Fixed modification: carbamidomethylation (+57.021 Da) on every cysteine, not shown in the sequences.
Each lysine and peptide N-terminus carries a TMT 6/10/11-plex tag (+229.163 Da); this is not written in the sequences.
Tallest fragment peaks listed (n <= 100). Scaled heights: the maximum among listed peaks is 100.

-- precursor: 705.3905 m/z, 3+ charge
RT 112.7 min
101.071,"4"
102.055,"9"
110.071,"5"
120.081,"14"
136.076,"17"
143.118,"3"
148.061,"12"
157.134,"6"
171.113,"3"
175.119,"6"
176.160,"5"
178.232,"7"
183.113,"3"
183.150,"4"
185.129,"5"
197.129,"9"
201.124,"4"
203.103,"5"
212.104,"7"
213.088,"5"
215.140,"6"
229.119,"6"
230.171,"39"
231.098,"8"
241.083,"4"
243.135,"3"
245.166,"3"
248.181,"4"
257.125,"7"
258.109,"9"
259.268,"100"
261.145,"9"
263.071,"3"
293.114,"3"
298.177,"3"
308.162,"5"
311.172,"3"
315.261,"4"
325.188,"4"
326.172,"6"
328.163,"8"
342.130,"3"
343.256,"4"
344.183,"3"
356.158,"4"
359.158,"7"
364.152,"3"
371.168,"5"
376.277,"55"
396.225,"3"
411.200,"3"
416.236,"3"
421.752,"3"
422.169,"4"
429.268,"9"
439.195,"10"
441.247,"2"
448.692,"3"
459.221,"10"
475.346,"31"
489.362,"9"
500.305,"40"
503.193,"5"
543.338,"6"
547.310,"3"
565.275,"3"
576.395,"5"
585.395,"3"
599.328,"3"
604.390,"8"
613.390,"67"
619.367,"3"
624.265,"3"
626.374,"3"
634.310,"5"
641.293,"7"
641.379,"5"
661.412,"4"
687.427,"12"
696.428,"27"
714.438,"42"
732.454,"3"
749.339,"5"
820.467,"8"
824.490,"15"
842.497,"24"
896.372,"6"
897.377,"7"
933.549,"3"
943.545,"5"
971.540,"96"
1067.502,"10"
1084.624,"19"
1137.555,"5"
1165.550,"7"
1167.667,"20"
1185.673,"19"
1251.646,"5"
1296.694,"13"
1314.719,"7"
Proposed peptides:
1. QAAITQEITEIVGGAAALE (high, 99%)
Mods: only the fixed ones | Error: +1.3 ppm | Intensity explained: 47% | Protein match: ATP synthase gamma chain (atpG, P37810) | Location: 269-287 | Taxon: Bacillus subtilis | Observed mass: 2113.150 Da | Order not fixed by the main ion series: Q1-A2, I11-A17
Labelled peaks:
m/z 148.061: y_1+ +E
m/z 261.145: y_2+ +L
m/z 429.268: b_2+ +QA
m/z 500.305: b_3+ +A
m/z 613.390: b_4+ +I
m/z 714.438: b_5+ +T
m/z 842.497: b_6+ +Q
m/z 971.540: b_7+ +E
m/z 1084.624: b_8+ +I
m/z 1185.673: b_9+ +T
m/z 1314.719: b_10+ +E
m/z 243.135: y_2-H2O+
m/z 696.428: b_5-H2O+
m/z 824.490: b_6-H2O+
m/z 1167.667: b_9-H2O+
m/z 1296.694: b_10-H2O+
m/z 585.395: a_4+
m/z 943.545: a_7+
m/z 257.125: int GGAA
m/z 326.172: int EIT-H2O
m/z 344.183: int EIT
m/z 359.158: int TQE
m/z 101.071: imm(Q)
m/z 102.055: imm(E)
m/z 230.171: cleaved tag

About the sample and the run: Organism: Bacillus subtilis PY79. Recorded for this sample: strain: PY79; material: mature spores; extract: high pH reversed-phase peptide fraction; fraction: 3. Digestion protease: trypsin. MS/MS acquired on Orbitrap Fusion.